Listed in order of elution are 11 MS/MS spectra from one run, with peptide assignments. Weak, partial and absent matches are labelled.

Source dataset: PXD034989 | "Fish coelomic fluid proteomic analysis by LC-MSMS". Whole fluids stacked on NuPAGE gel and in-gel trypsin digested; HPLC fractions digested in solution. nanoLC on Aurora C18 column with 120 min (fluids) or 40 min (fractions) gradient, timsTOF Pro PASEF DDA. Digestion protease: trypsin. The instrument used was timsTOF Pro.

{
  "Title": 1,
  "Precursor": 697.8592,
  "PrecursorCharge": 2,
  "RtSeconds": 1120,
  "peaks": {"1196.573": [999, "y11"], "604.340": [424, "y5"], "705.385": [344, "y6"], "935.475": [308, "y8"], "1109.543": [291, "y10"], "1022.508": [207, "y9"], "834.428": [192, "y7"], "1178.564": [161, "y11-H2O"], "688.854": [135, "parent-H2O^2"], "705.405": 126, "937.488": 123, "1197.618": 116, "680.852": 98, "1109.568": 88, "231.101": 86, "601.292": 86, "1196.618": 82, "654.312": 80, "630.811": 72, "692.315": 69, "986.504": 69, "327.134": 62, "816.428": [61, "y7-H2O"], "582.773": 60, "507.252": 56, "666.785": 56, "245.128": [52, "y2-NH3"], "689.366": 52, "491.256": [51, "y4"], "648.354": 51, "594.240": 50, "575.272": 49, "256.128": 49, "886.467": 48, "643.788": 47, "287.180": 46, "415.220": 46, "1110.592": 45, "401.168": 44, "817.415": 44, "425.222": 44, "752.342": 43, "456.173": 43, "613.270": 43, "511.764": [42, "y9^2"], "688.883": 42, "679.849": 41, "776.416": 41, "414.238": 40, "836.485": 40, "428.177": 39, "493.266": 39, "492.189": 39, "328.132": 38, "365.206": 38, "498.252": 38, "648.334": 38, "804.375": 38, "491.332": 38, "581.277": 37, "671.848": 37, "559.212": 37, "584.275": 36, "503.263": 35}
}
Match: VVSSSTETLQTSR
Match confidence: 99%
Mass error: -0.7 ppm; Bonds covered: 8 of 12; Residues the ladder does not order: Q10-R13

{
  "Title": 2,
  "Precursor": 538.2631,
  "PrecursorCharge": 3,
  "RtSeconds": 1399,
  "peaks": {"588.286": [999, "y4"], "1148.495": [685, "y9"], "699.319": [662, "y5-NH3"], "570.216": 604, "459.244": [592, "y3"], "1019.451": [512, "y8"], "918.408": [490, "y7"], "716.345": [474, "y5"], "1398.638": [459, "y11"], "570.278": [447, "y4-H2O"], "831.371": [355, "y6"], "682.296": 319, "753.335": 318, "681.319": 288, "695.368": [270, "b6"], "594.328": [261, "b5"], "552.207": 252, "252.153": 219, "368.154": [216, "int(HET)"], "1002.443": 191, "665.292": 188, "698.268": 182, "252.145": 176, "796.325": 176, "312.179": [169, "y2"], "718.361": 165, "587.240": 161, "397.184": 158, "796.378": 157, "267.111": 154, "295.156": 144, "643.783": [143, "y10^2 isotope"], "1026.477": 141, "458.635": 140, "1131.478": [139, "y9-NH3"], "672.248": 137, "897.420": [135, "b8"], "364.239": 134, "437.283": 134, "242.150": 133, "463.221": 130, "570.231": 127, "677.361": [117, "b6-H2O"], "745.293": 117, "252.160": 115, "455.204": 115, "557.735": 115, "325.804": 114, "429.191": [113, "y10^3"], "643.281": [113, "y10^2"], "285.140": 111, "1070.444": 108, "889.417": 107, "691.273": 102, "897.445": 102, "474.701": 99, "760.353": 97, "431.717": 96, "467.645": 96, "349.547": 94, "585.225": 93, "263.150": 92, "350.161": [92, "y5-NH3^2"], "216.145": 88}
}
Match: TLLHETSDQEFHR
Match confidence: 99%
Mass error: +2.1 ppm; Bonds covered: 10 of 12; Residues the ladder does not order: T1-L2, H12-R13

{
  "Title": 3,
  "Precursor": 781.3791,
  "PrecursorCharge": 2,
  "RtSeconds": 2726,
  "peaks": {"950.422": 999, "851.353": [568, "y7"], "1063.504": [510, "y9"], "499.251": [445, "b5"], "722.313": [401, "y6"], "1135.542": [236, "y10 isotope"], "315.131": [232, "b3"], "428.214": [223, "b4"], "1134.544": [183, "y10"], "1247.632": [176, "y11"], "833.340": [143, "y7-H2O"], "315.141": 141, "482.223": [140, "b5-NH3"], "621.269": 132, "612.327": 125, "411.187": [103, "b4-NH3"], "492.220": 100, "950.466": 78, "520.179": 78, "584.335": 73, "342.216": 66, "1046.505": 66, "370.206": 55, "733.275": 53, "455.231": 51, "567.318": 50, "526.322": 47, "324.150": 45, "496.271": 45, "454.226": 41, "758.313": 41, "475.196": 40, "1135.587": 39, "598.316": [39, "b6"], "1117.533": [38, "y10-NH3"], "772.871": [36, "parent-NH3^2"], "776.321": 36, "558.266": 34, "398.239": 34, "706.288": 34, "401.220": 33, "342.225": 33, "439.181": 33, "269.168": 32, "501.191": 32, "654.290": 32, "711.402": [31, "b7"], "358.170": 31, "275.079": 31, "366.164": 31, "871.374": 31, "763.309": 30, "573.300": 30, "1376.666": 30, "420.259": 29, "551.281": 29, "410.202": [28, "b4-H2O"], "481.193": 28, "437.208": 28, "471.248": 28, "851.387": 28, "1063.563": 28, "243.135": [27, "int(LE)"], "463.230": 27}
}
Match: DAQLAVLESAQC(cam)EK
Match confidence: 90%
Mass error: -1.1 ppm; Bonds covered: 6 of 13; Residues the ladder does not order: D1-Q3, S9-K14

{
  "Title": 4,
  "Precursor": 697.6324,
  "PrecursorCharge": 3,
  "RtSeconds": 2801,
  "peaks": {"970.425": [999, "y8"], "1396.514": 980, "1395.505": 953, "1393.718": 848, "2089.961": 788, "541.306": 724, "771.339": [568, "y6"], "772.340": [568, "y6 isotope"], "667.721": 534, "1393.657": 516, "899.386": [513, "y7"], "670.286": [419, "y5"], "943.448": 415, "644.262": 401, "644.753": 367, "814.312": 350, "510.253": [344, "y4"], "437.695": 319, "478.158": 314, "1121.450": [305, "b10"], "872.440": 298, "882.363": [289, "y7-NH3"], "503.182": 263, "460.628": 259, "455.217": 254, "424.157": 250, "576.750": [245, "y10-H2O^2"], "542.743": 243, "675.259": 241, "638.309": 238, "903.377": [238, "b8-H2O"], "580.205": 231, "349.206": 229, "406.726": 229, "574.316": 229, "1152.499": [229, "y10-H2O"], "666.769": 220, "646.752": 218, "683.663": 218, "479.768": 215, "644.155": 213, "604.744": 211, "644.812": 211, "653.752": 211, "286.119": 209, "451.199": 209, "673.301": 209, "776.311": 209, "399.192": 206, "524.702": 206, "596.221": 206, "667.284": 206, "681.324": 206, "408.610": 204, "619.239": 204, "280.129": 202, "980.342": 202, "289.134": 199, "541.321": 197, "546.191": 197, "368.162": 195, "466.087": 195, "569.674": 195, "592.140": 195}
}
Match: VLTTC(cam)C(cam)GEAEAQTC(cam)FDTK
Match confidence: 90%
Mass error: -0.1 ppm; Bonds covered: 5 of 17; Residues the ladder does not order: V1-E10, F15-K18

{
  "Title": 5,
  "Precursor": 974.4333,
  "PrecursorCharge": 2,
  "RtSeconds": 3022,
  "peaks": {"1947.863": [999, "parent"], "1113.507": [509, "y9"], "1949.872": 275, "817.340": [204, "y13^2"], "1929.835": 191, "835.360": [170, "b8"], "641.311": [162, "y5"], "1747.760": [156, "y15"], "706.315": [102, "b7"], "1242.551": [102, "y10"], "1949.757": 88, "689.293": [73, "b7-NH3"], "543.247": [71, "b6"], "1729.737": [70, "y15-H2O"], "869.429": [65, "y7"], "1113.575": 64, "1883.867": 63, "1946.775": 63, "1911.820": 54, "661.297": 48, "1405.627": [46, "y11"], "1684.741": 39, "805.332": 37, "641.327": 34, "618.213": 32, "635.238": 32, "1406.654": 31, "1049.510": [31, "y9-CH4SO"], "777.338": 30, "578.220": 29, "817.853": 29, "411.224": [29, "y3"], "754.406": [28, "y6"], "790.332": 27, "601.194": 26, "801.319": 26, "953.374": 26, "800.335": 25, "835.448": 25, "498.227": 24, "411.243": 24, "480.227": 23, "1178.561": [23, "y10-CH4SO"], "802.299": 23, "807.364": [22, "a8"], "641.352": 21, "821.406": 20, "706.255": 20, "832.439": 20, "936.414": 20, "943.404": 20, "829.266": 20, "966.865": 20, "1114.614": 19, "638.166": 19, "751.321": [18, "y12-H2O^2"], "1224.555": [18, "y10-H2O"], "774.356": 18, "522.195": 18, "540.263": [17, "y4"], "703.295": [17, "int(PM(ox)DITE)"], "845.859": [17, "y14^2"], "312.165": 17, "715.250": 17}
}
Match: SIGGNNYEPM(ox)DITETYK
Match confidence: 99%
Mass error: -2.4 ppm; Bonds covered: 11 of 16; Residues the ladder does not order: S1-I2, P9-M10, T15-K17

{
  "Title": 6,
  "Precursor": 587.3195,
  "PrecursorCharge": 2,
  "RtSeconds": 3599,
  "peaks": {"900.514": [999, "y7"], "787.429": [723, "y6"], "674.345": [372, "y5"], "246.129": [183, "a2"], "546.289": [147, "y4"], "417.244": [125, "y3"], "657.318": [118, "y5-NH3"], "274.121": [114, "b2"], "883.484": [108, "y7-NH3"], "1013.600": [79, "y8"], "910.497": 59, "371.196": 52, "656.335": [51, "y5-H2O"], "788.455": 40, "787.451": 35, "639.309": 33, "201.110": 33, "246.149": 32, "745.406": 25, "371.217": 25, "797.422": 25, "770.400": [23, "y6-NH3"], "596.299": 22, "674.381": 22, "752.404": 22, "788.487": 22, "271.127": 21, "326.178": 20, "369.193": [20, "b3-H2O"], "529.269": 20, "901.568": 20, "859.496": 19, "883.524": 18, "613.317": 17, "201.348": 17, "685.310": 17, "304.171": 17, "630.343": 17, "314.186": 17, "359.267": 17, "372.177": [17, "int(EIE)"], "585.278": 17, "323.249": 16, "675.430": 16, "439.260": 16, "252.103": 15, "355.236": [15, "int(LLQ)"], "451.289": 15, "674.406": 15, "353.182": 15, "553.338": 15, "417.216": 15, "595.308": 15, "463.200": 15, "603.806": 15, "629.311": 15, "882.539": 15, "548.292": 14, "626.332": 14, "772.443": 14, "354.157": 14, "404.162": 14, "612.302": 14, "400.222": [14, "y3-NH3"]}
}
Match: C(cam)ILLQEIER
Match confidence: 99%
Mass error: +1.8 ppm; Bonds covered: 6 of 8; Residues the ladder does not order: I7-R9

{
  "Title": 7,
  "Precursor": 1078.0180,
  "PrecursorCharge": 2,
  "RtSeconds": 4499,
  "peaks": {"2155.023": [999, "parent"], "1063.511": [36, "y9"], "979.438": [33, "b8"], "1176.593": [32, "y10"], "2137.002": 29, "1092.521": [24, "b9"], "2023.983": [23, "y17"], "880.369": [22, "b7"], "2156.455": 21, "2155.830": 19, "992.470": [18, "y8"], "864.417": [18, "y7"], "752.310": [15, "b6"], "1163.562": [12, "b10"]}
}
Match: MPLSC(cam)YQVLAQDC(cam)TVELK
Match confidence: 90%
Mass error: +2.6 ppm; Bonds covered: 7 of 17; Residues the ladder does not order: P2-Y6, D12-K18

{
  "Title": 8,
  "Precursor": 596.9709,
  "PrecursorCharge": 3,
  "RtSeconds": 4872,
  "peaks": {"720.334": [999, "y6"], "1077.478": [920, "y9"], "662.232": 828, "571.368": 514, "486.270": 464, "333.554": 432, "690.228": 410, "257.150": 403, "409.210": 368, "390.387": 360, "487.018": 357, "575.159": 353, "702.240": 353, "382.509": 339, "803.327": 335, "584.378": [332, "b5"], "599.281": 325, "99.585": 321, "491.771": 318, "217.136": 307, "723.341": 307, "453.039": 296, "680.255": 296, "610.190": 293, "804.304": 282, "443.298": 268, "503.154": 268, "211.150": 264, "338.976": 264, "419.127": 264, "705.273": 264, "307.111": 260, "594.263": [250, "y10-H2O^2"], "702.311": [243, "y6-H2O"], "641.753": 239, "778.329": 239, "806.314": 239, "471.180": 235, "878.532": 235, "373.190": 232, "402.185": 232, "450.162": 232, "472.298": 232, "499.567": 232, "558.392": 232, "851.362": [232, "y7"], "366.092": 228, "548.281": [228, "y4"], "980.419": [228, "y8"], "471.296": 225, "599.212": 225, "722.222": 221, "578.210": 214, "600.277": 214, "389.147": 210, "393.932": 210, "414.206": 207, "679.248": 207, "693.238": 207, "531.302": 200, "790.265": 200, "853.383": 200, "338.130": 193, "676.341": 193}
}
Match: LLLPFQPEMDGC(cam)IQK
Match confidence: 90%
Mass error: -2.3 ppm; Bonds covered: 6 of 14; Residues the ladder does not order: L1-F5, D10-G11, C12-K15

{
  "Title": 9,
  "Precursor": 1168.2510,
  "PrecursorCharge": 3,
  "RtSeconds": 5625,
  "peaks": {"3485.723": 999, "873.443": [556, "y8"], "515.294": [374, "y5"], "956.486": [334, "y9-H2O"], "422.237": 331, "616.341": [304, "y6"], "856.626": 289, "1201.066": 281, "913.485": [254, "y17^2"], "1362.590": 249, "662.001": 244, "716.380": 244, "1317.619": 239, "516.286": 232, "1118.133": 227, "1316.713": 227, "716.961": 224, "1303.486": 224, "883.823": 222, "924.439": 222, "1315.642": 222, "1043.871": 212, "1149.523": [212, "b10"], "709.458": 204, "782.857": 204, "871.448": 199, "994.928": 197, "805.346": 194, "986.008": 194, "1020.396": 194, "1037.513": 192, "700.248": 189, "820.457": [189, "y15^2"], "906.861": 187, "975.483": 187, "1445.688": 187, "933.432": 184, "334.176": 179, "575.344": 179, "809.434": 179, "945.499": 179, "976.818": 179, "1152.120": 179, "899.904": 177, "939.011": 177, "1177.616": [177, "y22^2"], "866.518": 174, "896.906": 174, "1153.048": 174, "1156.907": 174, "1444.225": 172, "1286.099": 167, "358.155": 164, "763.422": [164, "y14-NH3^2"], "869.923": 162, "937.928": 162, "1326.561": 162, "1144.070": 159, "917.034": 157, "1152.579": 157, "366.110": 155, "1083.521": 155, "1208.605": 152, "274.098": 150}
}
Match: AQLYVGC(cam)EEVNTAELDAPIQTILTQETPATAR
Match confidence: 60%

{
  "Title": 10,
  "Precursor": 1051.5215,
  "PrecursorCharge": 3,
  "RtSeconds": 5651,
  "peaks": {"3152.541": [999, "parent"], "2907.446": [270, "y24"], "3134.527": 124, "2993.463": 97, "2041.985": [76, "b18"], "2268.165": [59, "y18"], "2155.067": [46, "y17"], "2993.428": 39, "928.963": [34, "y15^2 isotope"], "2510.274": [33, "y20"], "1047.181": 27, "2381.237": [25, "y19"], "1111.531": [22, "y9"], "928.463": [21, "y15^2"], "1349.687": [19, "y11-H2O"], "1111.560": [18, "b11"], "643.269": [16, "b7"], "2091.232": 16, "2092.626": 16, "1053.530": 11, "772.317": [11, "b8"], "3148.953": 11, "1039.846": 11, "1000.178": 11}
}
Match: TGSPNGEELILWPLYDQKEEYMELGLK
Match confidence: 90%
Mass error: +0.1 ppm; Bonds covered: 8 of 26; Residues the ladder does not order: T1-S3, P4-E7, P13-K18, E19-K27

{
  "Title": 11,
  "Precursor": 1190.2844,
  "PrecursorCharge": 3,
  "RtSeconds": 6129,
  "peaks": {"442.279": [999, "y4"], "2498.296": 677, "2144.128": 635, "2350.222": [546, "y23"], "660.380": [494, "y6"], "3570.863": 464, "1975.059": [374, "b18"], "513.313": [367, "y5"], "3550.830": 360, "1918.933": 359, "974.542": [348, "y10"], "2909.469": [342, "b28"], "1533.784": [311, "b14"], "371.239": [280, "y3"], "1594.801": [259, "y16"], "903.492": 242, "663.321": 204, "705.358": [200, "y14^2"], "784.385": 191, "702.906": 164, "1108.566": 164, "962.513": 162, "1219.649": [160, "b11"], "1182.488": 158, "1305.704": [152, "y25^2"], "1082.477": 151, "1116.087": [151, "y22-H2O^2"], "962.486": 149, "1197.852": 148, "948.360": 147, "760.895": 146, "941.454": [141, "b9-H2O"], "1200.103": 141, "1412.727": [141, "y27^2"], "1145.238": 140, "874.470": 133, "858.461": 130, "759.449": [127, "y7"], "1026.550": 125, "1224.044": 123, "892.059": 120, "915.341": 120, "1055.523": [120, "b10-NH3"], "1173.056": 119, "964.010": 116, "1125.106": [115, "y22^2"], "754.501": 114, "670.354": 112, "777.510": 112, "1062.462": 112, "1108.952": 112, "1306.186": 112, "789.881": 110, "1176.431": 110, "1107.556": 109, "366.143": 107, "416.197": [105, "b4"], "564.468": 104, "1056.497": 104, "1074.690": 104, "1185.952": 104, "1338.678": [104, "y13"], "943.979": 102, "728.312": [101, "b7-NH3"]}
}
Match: GPFNIDTTLIFTNVITNIGQAYNSGTGVFAAPVR
Match confidence: 90%
Mass error: -1.3 ppm; Bonds covered: 15 of 33; Residues the ladder does not order: G1-N4, I5-T7, T8-L9, I10-F11, N13-V14, I15-I18, G19-Q20, Y22-S24, G25-G27, P32-R34